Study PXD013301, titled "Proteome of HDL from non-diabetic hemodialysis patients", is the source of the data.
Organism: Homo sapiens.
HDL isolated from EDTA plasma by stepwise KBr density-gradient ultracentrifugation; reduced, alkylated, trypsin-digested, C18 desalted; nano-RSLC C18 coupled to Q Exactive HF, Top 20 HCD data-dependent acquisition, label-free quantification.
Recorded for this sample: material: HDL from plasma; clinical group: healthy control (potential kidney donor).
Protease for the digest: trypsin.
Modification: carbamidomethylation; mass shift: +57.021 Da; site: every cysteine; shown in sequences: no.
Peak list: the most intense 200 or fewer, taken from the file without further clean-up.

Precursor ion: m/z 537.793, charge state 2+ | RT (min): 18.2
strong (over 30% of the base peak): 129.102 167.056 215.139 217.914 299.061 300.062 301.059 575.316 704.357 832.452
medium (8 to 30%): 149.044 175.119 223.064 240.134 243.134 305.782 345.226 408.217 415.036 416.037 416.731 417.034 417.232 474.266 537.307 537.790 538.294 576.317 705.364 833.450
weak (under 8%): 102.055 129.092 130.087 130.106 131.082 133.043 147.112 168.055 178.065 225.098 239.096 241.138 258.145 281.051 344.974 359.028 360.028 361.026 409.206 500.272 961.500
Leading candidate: LEKETEGLR
Match probability: 99%
Mods: none | Formula: C45H79N13O17 | Share of listed intensity explained: 40% | Bonds covered: 7 of 8 | From protein: Apolipoprotein A-I (APOA1, P02647) | Residues: 99-107 | Order not fixed by the main ion series: G7-L8
Peaks accounted for: 175.119 y(1), 345.226 y(3), 474.266 y(4), 575.316 y(5), 704.357 y(6), 832.452 y(7), 416.731 y(7)^2+, 961.500 y(8), 243.134 b(2), 500.272 b(4), 408.217 y(7)-NH3^2+, 215.139 a(2), 537.790 parent^2+, 102.055 immonium E, 417.232 y(7)^2+ M+1, 538.294 parent^2+ M+1, 576.317 y(5) M+1, 705.364 y(6) M+1, 833.450 y(7) M+1